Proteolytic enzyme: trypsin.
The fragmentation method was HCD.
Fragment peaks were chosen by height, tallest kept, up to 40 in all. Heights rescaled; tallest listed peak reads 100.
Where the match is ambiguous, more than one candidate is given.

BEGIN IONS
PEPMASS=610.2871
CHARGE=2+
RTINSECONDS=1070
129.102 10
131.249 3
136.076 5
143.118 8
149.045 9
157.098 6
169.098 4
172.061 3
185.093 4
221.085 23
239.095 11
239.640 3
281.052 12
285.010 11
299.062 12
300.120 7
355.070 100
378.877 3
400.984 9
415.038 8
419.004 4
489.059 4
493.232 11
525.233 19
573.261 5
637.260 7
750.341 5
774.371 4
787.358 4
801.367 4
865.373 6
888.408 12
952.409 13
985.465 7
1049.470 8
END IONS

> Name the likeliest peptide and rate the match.
VAPSDIEEGM(ox)R, probability 99%

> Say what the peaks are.
- 143.118: a(2)
- 493.232: y(9)-CH4SO++
- 525.233: y(9)++
- 573.261: y(5)-CH4SO
- 637.260: y(5)
- 750.341: y(6)
- 865.373: y(7)
- 888.408: y(8)-CH4SO
- 952.409: y(8)
- 985.465: y(9)-CH4SO
- 1049.470: y(9)